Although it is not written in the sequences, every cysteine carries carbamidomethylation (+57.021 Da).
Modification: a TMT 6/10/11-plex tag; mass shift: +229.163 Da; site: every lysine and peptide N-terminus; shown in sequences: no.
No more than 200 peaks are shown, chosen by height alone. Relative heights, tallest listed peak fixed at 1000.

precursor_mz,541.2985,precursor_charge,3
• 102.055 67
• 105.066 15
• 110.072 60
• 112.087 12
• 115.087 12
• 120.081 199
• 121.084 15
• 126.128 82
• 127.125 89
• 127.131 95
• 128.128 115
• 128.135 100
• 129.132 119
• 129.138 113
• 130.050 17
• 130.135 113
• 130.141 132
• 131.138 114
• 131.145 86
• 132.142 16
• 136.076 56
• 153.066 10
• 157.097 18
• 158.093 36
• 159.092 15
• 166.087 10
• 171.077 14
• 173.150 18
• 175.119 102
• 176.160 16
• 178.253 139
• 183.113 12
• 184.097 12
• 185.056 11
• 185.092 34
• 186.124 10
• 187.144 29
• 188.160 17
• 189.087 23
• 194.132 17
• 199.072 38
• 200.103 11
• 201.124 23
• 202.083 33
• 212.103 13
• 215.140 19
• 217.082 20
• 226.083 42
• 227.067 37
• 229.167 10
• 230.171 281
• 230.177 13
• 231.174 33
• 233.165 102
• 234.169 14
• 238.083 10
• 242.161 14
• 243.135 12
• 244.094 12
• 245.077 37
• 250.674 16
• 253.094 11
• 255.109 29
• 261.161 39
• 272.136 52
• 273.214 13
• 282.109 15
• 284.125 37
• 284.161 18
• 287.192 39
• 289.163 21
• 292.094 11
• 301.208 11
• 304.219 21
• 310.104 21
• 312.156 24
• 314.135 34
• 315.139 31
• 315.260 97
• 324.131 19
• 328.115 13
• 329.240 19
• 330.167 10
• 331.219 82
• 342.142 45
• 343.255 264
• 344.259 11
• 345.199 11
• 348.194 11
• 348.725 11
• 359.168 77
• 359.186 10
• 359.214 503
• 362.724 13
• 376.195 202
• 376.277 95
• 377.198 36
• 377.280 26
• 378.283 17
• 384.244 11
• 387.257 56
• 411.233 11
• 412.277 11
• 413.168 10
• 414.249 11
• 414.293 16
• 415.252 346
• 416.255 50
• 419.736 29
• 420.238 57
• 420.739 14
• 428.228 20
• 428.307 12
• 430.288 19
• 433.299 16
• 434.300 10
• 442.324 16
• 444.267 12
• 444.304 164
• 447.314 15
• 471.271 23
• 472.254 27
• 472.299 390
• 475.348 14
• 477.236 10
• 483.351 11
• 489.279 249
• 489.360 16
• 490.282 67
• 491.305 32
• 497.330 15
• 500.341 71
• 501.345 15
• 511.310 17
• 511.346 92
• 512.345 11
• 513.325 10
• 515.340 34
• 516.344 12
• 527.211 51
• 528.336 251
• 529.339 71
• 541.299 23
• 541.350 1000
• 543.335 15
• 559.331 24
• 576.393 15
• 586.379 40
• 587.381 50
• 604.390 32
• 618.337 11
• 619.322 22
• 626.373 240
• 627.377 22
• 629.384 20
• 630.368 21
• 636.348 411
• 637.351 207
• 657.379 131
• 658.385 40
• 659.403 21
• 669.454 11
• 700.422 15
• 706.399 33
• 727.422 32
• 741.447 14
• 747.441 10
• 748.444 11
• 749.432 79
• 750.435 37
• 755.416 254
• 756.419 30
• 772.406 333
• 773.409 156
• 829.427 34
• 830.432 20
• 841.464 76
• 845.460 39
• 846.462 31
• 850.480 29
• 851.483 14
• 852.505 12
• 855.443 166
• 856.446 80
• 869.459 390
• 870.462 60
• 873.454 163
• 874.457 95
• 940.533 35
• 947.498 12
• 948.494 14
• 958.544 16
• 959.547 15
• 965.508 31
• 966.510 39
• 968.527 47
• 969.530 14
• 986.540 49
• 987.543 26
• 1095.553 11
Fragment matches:
* 175.119 = y1 +R
* 289.163 = y2 +N
* 376.195 = y3 +S
* 489.279 = y4 +I
* 636.348 = y5 +F
* 749.432 = y6 +L
* 850.480 = y7 +T
* 965.508 = y8 +D
* 287.192 = b1 +G
* 415.252 = b2 +Q
* 528.336 = b3 +I
* 657.379 = b4 +E
* 772.406 = b5 +D
* 873.454 = b6 +T
* 986.540 = b7 +L
* 158.093 = y1-17
* 272.136 = y2-17
* 359.168 = y3-17
* 471.271 = y4-18
* 472.254 = y4-17
* 618.337 = y5-18
* 619.322 = y5-17
* 947.498 = y8-18
* 511.310 = b3-17
* 855.443 = b6-18
* 968.527 = b7-18
* 387.257 = a2
* 500.341 = a3
* 629.384 = a4
* 845.460 = a6
* 958.544 = a7
* 541.299 = parent^3+
* 312.156 = internal DTL-18
* 330.167 = internal DTL
* 348.194 = internal FIS
* 477.236 = internal DTLF
* 102.055 = imm. E
* 112.087 = imm. R-17
* 120.081 = imm. F
* 230.171 = tag ion
* 126.128 = tag reporter
* 127.125 = tag reporter
* 127.131 = tag reporter
* 128.128 = tag reporter
* 128.135 = tag reporter
* 129.132 = tag reporter
* 129.138 = tag reporter
* 130.135 = tag reporter
* 130.141 = tag reporter
* 131.138 = tag reporter
* 131.145 = tag reporter
* 121.084 = imm. F isotope
* 132.142 = tag reporter isotope
* 231.174 = tag ion isotope
* 377.198 = y3 isotope
* 416.255 = b2 isotope
* 490.282 = y4 isotope
* 501.345 = a3 isotope
* 529.339 = b3 isotope
* 637.351 = y5 isotope
* 658.385 = b4 isotope
* 750.435 = y6 isotope
* 773.409 = b5 isotope
* 846.462 = a6 isotope
* 851.483 = y7 isotope
* 856.446 = b6-18 isotope
* 874.457 = b6 isotope
* 948.494 = y8-18 isotope
* 959.547 = a7 isotope
* 969.530 = b7-18 isotope
* 987.543 = b7 isotope
Putative IDs:
- GQIEDTLFISNR (prob. 99%)
Modifications: only the fixed ones; Elemental formula: C68[13C]4H117N18[15N]O23; Monoisotopic mass: 1620.8674 Da; Error: +3.8 ppm; Intensity explained: 49%; Backbone bonds with an ion: 11 of 11; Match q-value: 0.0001; Protein: Putative ATP-dependent helicase (Dhaf_4009, B8FT03); Location: 515-526; Protein's organism: Desulfitobacterium hafniense; Order not shown by the fragments: none

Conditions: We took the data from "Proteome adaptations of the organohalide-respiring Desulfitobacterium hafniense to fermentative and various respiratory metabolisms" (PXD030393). The sample is from Desulfitobacterium hafniense DCB-2. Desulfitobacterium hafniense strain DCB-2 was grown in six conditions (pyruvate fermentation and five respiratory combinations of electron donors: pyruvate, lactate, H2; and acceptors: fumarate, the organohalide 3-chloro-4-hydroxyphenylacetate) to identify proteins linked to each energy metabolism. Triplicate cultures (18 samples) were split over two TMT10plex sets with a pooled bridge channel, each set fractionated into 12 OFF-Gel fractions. Recorded for this sample: strain: DCB-2; material: cells; extract: OFF-Gel peptide fraction; fraction: 01. Proteolysis was carried out with trypsin. Fragmentation by HCD; spectra measured on Orbitrap Fusion Lumos.